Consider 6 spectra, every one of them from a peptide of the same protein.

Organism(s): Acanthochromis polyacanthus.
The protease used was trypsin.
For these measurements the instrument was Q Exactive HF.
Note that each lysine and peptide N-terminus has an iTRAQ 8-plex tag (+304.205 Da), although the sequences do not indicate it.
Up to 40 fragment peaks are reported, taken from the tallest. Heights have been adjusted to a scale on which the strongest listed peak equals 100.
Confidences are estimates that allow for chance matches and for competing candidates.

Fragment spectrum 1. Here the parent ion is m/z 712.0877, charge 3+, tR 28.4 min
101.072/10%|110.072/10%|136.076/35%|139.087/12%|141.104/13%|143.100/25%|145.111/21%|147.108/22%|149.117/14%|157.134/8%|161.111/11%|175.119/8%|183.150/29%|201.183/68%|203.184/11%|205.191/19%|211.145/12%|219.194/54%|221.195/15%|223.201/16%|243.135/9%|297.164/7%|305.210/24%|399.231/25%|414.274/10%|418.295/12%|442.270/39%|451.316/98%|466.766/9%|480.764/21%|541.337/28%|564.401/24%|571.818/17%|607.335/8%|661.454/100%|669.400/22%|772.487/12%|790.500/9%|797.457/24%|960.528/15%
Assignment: HVQQYLSALEPLK
Confidence in the match: 0.99
Fragment matches:
101.072 → imm. Q
110.072 → imm. H
136.076 → imm. Y
183.150 → internal PL-CO
211.145 → internal PL
243.135 → internal LE
305.210 → cleaved tag
399.231 → b4(2+)
414.274 → a1
442.270 → b1
451.316 → y1
480.764 → b5(2+)
541.337 → b2
564.401 → y2
571.818 → b7-H2O(2+)
607.335 → b8-H2O(2+)
661.454 → y3
669.400 → b3
772.487 → y4-H2O
790.500 → y4
797.457 → b4
960.528 → b5

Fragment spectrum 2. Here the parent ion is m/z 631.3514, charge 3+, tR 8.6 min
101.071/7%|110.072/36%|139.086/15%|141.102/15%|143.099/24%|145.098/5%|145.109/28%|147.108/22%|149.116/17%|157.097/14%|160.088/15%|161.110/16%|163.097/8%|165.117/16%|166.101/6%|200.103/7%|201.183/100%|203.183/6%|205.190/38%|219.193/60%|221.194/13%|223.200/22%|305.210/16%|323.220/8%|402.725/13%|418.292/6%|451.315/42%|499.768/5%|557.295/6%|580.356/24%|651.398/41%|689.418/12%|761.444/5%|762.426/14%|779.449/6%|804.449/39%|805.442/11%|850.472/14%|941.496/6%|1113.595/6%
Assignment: LRDDHTAQAEK
Confidence in the match: 0.99
Fragment matches:
101.071 → imm. Q
110.072 → imm. H
305.210 → cleaved tag
402.725 → b4(2+)
418.292 → b1
451.315 → y1
557.295 → b7(2+)
580.356 → y2
651.398 → y3
689.418 → b3
761.444 → y4-H2O
762.426 → y4-NH3
779.449 → y4
804.449 → b4
850.472 → y5
941.496 → b5
1113.595 → b7

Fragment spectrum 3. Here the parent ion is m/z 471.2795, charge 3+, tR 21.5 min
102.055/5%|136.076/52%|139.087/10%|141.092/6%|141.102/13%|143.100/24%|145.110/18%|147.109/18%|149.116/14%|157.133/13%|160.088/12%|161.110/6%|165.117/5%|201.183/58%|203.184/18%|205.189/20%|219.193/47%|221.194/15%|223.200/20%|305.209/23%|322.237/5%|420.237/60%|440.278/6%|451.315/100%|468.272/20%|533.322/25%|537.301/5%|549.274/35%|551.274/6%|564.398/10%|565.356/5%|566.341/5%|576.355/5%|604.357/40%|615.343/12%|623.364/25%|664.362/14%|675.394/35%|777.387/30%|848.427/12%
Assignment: DELDALK
Confidence in the match: 0.98
Fragment matches:
102.055 → imm. E
305.209 → cleaved tag
420.237 → b1
451.315 → y1
549.274 → b2
564.398 → y2
777.387 → b4
848.427 → b5

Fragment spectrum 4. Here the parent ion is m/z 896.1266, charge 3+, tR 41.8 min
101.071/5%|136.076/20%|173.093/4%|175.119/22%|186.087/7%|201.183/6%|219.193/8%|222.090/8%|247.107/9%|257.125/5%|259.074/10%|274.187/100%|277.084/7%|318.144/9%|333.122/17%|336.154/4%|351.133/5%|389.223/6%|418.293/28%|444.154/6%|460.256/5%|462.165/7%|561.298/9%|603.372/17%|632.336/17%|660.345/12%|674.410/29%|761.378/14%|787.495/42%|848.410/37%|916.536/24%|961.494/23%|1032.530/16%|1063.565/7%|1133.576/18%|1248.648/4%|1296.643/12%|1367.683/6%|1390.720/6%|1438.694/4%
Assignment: LGQAIEM[Oxidation]GQAAYTAISEATADVR
Confidence in the match: 0.99
Fragment matches:
101.071 → imm. Q
136.076 → imm. Y
173.093 → internal TA
175.119 → y1
186.087 → internal GQ
257.125 → internal GQA
259.074 → internal EM[Oxidation]-H2O
274.187 → y2
277.084 → internal EM[Oxidation]
318.144 → internal AYT-H2O
333.122 → internal M[Oxidation]GQ
336.154 → internal AYT
418.293 → b1
460.256 → y4
462.165 → internal EM[Oxidation]GQ
561.298 → y5
603.372 → b3
632.336 → y6
674.410 → b4
761.378 → y7
787.495 → b5
848.410 → y8
916.536 → b6
961.494 → y9
1032.530 → y10
1063.565 → b7
1133.576 → y11
1248.648 → b9
1296.643 → y12
1367.683 → y13
1390.720 → b11
1438.694 → y14

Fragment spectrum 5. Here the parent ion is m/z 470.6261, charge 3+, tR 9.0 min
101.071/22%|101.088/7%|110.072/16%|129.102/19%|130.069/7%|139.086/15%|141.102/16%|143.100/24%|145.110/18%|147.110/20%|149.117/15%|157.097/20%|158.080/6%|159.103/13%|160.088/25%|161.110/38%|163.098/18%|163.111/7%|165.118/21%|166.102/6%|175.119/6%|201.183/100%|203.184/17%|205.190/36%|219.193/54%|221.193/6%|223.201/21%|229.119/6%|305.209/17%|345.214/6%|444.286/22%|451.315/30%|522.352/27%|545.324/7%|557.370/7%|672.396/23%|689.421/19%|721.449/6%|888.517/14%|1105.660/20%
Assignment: RLDAQAK
Confidence in the match: 0.90
Fragment matches:
101.071 → imm. Q
305.209 → cleaved tag
345.214 → b3(2+)
451.315 → y1
522.352 → y2
557.370 → b2-NH3
672.396 → b3-NH3
689.421 → b3
721.449 → y4
888.517 → b5

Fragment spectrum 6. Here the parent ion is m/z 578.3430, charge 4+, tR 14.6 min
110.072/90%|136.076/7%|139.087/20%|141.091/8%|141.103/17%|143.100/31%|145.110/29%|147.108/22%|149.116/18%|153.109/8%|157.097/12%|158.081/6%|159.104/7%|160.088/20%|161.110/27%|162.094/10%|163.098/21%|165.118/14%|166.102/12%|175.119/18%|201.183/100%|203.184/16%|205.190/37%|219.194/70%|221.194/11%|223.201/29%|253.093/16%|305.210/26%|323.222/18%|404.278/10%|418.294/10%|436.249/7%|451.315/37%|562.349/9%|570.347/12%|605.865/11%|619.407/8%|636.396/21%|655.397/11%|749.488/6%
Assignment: VKTSDAVHDIGQK
Confidence in the match: 0.99
Fragment matches:
110.072 → imm. H
305.210 → cleaved tag
404.278 → b1
451.315 → y1
562.349 → y2-NH3
570.347 → b5(2+)
605.865 → b6(2+)
636.396 → y3
655.397 → b7(2+)
749.488 → y4

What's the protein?
Apolipoprotein A-I-1-like (A0A3Q1F658).

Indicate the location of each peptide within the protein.
LGQAIEMGQAAYTAISEATADVR (65-87), LRDDHTAQAEK (97-107), HVQQYLSALEPLK (115-127), DELDALK (135-141), VKTSDAVHDIGQK (142-154), RLDAQAK (181-187).

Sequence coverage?
That is 74 of 234 residues, so 32%.